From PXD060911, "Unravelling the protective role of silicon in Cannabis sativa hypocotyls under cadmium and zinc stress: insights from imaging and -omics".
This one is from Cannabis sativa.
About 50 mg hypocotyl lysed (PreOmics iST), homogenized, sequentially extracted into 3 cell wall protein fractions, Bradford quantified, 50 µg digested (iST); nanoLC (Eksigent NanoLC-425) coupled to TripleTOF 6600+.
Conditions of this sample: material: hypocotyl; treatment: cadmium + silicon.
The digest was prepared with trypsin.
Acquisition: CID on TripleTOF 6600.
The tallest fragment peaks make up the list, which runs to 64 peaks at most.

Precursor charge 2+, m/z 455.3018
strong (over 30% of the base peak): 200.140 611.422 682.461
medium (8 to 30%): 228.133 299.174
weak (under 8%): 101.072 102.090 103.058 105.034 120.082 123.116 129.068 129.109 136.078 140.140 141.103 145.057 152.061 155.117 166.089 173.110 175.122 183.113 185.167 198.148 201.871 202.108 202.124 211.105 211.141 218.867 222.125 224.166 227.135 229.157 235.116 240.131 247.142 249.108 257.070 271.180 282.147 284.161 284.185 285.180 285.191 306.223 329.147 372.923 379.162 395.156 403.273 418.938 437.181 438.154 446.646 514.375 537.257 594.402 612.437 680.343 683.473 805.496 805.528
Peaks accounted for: y6 at 682.46 | y5 at 611.42 | a2 at 200.14 | b2 at 228.13 | b3 at 299.17 | y4 at 514.38 | b3-NH3 at 282.15 | y1 at 175.12 | b2-NH3 at 211.11 | y5-NH3 at 594.40 | a3 at 271.18
Candidate sequences:
#1 NIAPLILR (strong, 90%)
Mods: none; Molecular formula: C42H76N12O10; Calculated mass: 908.5807 Da; Error: +9.1 ppm; Bonds covered: 4 of 7; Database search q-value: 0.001; Measured neutral mass: 908.589 Da; Residues the ladder does not order: N1-I2